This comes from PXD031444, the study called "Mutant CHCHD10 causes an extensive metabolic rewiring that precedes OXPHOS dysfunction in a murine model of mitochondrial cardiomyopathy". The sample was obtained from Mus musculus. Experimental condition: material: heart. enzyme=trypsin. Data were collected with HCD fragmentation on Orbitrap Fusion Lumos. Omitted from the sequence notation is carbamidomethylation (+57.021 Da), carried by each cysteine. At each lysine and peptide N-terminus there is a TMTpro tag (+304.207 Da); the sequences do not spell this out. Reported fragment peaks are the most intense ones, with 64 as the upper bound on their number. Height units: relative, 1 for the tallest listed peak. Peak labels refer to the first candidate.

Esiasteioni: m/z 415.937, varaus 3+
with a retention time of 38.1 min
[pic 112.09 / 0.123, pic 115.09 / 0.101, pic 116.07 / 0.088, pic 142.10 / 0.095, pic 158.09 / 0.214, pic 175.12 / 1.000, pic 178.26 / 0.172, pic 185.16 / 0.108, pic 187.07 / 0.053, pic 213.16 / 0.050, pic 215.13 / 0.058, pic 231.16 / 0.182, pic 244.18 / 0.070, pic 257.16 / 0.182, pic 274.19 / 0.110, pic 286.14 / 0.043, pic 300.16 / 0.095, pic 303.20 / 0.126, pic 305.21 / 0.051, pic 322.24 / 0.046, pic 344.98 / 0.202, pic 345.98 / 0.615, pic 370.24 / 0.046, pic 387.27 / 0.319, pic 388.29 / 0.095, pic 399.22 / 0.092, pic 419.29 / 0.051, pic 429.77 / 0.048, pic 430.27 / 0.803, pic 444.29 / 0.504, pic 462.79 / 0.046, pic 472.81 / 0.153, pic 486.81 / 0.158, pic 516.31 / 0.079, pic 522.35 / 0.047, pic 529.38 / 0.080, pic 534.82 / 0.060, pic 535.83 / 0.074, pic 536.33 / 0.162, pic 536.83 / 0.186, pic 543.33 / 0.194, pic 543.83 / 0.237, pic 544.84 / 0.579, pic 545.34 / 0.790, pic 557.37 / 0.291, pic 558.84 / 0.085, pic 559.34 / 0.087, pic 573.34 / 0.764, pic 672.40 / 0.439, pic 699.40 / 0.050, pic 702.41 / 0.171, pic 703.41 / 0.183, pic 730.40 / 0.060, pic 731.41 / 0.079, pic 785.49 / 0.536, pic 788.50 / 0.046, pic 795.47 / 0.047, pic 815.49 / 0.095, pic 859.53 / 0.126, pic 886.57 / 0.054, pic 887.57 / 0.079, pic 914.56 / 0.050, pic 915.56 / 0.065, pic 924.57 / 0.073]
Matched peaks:
175.12: y1+ +R
274.19: y2+ +V
387.27: y3+ +I
516.31: y4+ +E
573.34: y5+ +G
672.40: y6+ +V
785.49: y7+ +L
231.16: b1++ +R
859.53: b5+
430.27: b5++
486.81: b6++ +I
158.09: y1-NH3+
257.16: y2-NH3+
370.24: y3-NH3+
557.37: b2-NH3+
185.16: internal-LV-CO
187.07: internal-GE
213.16: internal-LV
286.14: internal-VGE
300.16: internal-GEI
399.22: internal-LVGE
112.09: immonium R-NH3
305.21: whole tag
Putative peptide: RLVGEIVR (prob. 99%)
Modified residues: only the fixed ones; Share of listed intensity explained: 49%; Bonds covered: 7 of 7; Residues whose order the peaks leave open: none